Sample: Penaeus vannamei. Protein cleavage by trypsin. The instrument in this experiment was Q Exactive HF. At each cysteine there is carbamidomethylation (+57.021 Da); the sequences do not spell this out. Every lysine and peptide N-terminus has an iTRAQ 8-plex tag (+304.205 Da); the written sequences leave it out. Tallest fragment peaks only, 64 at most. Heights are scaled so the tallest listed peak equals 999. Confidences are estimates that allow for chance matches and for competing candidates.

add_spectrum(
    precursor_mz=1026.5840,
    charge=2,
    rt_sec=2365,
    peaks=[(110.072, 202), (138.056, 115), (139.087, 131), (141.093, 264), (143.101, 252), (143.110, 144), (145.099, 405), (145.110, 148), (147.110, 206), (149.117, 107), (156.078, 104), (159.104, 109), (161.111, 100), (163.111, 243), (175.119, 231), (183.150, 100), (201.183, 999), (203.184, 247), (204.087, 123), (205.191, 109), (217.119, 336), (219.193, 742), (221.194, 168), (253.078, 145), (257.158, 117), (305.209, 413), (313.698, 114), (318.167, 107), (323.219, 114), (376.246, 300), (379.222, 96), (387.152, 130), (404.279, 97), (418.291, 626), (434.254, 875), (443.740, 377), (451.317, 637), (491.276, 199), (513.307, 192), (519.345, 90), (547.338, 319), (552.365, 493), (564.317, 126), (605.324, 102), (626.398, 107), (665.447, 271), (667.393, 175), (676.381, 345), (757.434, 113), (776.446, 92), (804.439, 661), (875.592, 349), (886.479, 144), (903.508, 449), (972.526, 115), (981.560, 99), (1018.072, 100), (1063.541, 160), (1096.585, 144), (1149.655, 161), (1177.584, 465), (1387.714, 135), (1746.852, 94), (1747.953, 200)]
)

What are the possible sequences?
EIEQVCNPIITK (confidence 99%)

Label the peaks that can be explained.
b1 = 434.254 | y1 = 451.317 | a2 = 519.345 | b2 = 547.338 | y2 = 552.365 | y3 = 665.447 | b3 = 676.381 | a4 = 776.446 | b4 = 804.439 | y5 = 875.592 | b5-17 = 886.479 | b5 = 903.508 | parent-17^2 = 1018.072 | b6 = 1063.541 | y7 = 1149.655 | b7 = 1177.584 | b9 = 1387.714